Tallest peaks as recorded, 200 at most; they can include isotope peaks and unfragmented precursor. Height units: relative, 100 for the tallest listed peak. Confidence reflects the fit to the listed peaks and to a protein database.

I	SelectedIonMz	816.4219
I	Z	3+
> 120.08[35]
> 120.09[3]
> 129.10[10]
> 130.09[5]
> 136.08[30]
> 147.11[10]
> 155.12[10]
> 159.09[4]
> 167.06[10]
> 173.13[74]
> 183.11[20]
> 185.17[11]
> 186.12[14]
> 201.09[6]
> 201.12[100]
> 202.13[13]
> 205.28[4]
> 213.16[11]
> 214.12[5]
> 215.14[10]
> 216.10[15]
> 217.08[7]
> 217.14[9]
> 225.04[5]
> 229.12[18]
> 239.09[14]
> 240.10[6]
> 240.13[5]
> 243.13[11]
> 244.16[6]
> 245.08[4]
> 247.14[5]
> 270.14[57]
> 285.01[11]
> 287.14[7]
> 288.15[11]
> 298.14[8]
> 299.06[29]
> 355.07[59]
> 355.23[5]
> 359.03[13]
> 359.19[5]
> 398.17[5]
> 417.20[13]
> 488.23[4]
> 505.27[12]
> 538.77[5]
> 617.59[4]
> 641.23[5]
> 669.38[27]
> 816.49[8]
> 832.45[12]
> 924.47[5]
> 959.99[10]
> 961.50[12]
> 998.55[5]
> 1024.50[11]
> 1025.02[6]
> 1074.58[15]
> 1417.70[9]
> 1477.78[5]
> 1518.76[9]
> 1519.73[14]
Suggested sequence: ISSIEASQITDEVIEVLDRSDK
Chance of being right: 90%
Calculated monoisotopic mass: 2446.2439 Da
Mass error: -0.0 ppm
Backbone bonds with an ion: 9 of 21
Protein's organism: Bacillus subtilis
Precursor neutral mass: 2446.244 Da
Order taken from the database: I1-S2, I4-I9, D11-V13, V16-D18, R19-D21
Peak labels: 201.12 -> b2 | 173.13 -> a2 | 270.14 -> b3-18 | 183.11 -> b2-18 | 229.12 -> int. EV | 1074.58 -> y9 | 216.10 -> int. SQ | 417.20 -> int. SSIE | 202.13 -> b2 iso1 | 832.45 -> y7 | 505.27 -> y4 | 961.50 -> y8 | 185.17 -> int. VI-28 | 288.15 -> b3 | 213.16 -> int. VI | 243.13 -> int. IE | 147.11 -> y1 | 129.10 -> y1-18 | 215.14 -> int. IT | 1417.70 -> y12 | 1518.76 -> y13 | 287.14 -> int. ASQ | 217.08 -> int. TD | 201.09 -> int. EA | 130.09 -> y1-17 | 245.08 -> int. DE

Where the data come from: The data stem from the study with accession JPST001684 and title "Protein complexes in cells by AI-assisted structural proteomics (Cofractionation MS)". The sample was taken from Bacillus subtilis subsp. subtilis str. 168. Sample details: strain: 168. Proteolysis: trypsin. The measurements were made on Q Exactive.